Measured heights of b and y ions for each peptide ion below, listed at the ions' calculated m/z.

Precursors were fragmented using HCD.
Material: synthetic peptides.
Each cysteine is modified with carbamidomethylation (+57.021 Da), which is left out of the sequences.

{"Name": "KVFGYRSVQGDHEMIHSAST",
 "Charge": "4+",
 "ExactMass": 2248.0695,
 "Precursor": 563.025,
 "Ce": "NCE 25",
 "peaks": [[120.066,3682,"y1"],[207.098,4585,"y2"],[228.171,910,"b2"],[365.167,534,"y4"],[458.902,1692,"b12 3+"],[501.916,1879,"b13 3+"],[506.729,975,"y9 2+"],[583.291,592,"b15 3+"],[615.310,671,"y6"],[619.320,2216,"b11 2+"],[625.620,1154,"y17 3+"],[628.977,2952,"b16 3+"],[657.988,3481,"b17 3+"],[674.643,10000,"y18 3+"],[681.667,3267,"b18 3+"],[687.849,1324,"b12 2+"],[707.665,9771,"y19 3+"],[710.678,3799,"b19 3+"],[746.350,1038,"y7"],[874.433,1915,"b15 2+"],[875.393,761,"y8"]]}

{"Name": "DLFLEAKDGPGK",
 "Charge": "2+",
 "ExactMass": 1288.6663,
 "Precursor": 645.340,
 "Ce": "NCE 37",
 "peaks": [[147.113,770,"y1"],[204.134,607,"y2"],[229.118,10000,"b2"],[301.187,2084,"y3"],[336.687,99,"y7 2+"],[358.208,7671,"y4"],[376.187,4138,"b3"],[401.209,341,"y8 2+"],[457.751,1234,"y9 2+"],[473.235,4377,"y5"],[489.271,423,"b4"],[531.285,1006,"y10 2+"],[587.827,74,"y11 2+"],[601.330,2593,"y6"],[618.313,164,"b5"],[672.367,5957,"y7"],[689.350,70,"b6"],[801.410,7456,"y8"],[914.494,5151,"y9"],[932.472,205,"b8"],[989.494,122,"b9"],[1061.563,2041,"y10"]]}

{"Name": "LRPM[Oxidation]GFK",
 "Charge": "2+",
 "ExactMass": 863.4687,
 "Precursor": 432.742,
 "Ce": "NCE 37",
 "peaks": [[147.113,10000,"y1"],[257.644,477,"b4 2+"],[270.192,7241,"b2"],[286.155,1267,"b5 2+"],[294.181,2106,"y2"],[298.149,333,"y5 2+"],[351.203,2147,"y3"],[367.245,280,"b3"],[376.200,160,"y6 2+"],[498.238,325,"y4"],[514.281,1503,"b4"],[571.302,6274,"b5"],[595.291,1503,"y5"],[718.370,1091,"b6"],[751.392,140,"y6"]]}

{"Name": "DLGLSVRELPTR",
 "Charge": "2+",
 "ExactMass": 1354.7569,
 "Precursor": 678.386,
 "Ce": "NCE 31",
 "peaks": [[175.119,1400,"y1"],[229.118,489,"b2"],[286.140,1227,"b3"],[373.219,592,"y3"],[399.224,167,"b4"],[435.761,73,"y7 2+"],[479.277,135,"y8 2+"],[486.303,974,"y4"],[564.330,489,"y10 2+"],[615.346,378,"y5"],[620.872,10000,"y11 2+"],[741.425,131,"b7"],[870.468,939,"b8"],[983.552,745,"b9"],[1181.652,638,"b11"]]}

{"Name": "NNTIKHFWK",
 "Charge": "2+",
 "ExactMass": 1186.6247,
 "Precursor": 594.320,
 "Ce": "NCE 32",
 "peaks": [[147.113,10000,"y1"],[229.093,4661,"b2"],[330.141,2603,"b3"],[333.192,5078,"y2"],[480.261,2177,"y3"],[537.298,1495,"y8 2+"],[617.319,3025,"y4"],[745.414,2366,"y5"],[855.447,2043,"b7"],[858.498,2534,"y6"],[959.546,2927,"y7"]]}

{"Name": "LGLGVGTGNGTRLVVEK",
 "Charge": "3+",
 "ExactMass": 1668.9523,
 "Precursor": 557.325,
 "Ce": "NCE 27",
 "peaks": [[147.113,1028,"y1"],[171.113,1476,"b2"],[276.155,351,"y2"],[284.197,684,"b3"],[341.218,774,"b4"],[375.224,226,"y3"],[440.287,562,"b5"],[536.809,653,"y10 2+"],[587.333,1035,"y11 2+"],[615.844,9561,"y12 2+"],[665.378,3176,"y13 2+"],[693.889,10000,"y14 2+"],[750.431,2329,"y15 2+"],[778.941,4736,"y16 2+"]]}

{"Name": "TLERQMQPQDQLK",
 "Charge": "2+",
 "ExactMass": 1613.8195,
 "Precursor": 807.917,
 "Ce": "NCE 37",
 "peaks": [[147.113,2605,"y1"],[215.139,386,"b2"],[260.197,1677,"y2"],[380.195,993,"b6 2+"],[388.255,849,"y3"],[444.224,292,"b7 2+"],[500.283,1179,"b4"],[503.282,910,"y4"],[728.394,2612,"y6"],[759.382,2310,"b6"],[887.440,10000,"b7"],[1112.552,843,"b9"],[1227.579,5039,"b10"],[1355.637,881,"b11"]]}

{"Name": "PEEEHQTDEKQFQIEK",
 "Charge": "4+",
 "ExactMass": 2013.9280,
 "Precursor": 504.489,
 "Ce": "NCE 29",
 "peaks": [[147.113,4829,"y1"],[227.103,3279,"b2"],[259.153,307,"y4 2+"],[276.155,2664,"y2"],[311.627,3401,"b5 2+"],[332.687,784,"y5 2+"],[356.145,1650,"b3"],[375.656,4846,"b6 2+"],[389.239,3325,"y3"],[396.716,637,"y6 2+"],[408.511,322,"b10 3+"],[426.180,1019,"b7 2+"],[451.197,970,"b11 3+"],[460.764,1666,"y7 2+"],[465.237,255,"y11 3+"],[483.694,10000,"b8 2+"],[485.188,2590,"b4"],[510.923,606,"y12 3+"],[517.298,3877,"y4"],[525.285,6743,"y8 2+"],[542.906,1096,"b13 3+"],[548.215,2295,"b9 2+"],[553.937,751,"y13 3+"],[580.601,854,"b14 3+"],[582.798,1515,"y9 2+"],[596.951,2214,"y14 3+"],[612.262,3228,"b10 2+"],[622.247,5264,"b5"],[623.615,889,"b15 3+"],[633.322,6904,"y10 2+"],[639.966,5371,"y15 3+"],[664.366,8364,"y5"],[676.292,1013,"b11 2+"],[697.352,2512,"y11 2+"],[749.826,737,"b12 2+"],[750.305,1107,"b6"],[765.881,952,"y12 2+"],[792.425,4343,"y6"],[813.855,1729,"b13 2+"],[830.402,633,"y13 2+"],[920.520,418,"y7"],[966.380,834,"b8"],[1095.422,1404,"b9"]]}

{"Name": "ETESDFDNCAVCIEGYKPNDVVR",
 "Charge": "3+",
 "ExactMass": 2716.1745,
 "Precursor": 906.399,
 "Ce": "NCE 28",
 "peaks": [[175.119,1938,"y1"],[231.098,1577,"b2"],[360.140,687,"b3"],[373.256,1255,"y3"],[414.240,1036,"y7 2+"],[524.283,941,"y9 2+"],[588.804,1102,"y10 2+"],[645.346,929,"y11 2+"],[699.378,7471,"y6"],[725.361,6211,"y12 2+"],[774.896,3384,"y13 2+"],[810.414,3403,"y14 2+"],[827.473,1593,"y7"],[890.429,5747,"y15 2+"],[947.451,6328,"y16 2+"],[1004.964,10000,"y17 2+"],[1047.558,3879,"y9"],[1078.499,7095,"y18 2+"],[1136.012,3914,"y19 2+"],[1176.601,2036,"y10"],[1179.528,4512,"y20 2+"],[1244.049,1642,"y21 2+"],[1289.685,877,"y11"],[1449.715,2695,"y12"]]}